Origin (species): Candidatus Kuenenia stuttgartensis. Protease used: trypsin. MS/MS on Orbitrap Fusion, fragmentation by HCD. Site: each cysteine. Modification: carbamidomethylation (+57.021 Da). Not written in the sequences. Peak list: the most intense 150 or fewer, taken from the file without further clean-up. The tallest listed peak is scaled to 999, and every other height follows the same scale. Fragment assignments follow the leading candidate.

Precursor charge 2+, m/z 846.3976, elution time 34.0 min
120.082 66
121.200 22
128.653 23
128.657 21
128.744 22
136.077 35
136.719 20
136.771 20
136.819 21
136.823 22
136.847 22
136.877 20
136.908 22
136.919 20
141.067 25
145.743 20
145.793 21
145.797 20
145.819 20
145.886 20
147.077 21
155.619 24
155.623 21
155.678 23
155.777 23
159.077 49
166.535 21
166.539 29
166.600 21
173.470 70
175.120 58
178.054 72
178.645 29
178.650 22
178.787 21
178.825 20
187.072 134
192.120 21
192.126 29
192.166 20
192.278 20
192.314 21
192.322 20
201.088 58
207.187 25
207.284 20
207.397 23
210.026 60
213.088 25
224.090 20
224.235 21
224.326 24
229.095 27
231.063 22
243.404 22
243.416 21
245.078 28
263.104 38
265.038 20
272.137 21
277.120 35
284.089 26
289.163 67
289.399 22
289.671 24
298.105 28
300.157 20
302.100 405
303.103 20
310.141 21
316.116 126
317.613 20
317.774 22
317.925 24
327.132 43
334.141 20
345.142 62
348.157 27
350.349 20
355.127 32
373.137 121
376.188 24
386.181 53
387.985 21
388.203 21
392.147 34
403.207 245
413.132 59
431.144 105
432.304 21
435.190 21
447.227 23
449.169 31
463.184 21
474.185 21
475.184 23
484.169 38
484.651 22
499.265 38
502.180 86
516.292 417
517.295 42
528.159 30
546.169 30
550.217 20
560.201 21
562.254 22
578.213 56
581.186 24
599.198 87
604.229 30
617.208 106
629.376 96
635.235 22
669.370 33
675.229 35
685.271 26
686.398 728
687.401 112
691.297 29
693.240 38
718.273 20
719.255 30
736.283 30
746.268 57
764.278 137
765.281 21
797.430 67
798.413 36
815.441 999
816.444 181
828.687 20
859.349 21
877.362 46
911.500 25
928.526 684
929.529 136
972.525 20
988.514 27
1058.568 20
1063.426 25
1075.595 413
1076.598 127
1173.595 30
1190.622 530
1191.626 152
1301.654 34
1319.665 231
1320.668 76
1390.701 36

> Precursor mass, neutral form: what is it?
With 1.00728 as the proton mass, (m/z − 1.00728) × 2 = 1690.781 Da.

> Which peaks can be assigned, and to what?
175.120  y1 +R
289.163  y2 +N
403.207  y3 +N
516.292  y4 +I
629.376  y5 +I
686.398  y6 +G
815.441  y7 +E
928.526  y8 +I
1075.595  y9 +F
1190.622  y10 +D
1319.665  y11 +E
1390.701  y12 +A
187.072  b2 +AD
302.100  b3 +D
373.137  b4 +A
502.180  b5 +E
617.208  b6 +D
764.278  b7 +F
877.362  b8 +I
1063.426  b10 +EG
272.137  y2-NH3
386.181  y3-NH3
499.265  y4-NH3
669.370  y6-NH3
797.430  y7-H2O
798.413  y7-NH3
911.500  y8-NH3
1058.568  y9-NH3
1173.595  y10-NH3
1301.654  y11-H2O
284.089  b3-H2O
355.127  b4-H2O
484.169  b5-H2O
599.198  b6-H2O
746.268  b7-H2O
859.349  b8-H2O
159.077  a2
345.142  a4
474.185  a5
736.283  a7
201.088  internal AE
229.095  internal NN
231.063  internal DD
245.078  internal ED
263.104  internal DF
298.105  internal DAE-H2O
300.157  internal IEG
316.116  internal DAE
376.188  internal DFI
392.147  internal EDF
431.144  internal DDAE
447.227  internal FIEG
463.184  internal AEDF
120.082  F immonium
303.103  b3 13C
517.295  y4 13C
687.401  y6 13C
765.281  b7 13C
816.444  y7 13C
929.529  y8 13C
1076.598  y9 13C
1191.626  y10 13C
1320.668  y11 13C

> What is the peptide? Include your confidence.
ADDAEDFIEGIINNR (0.99)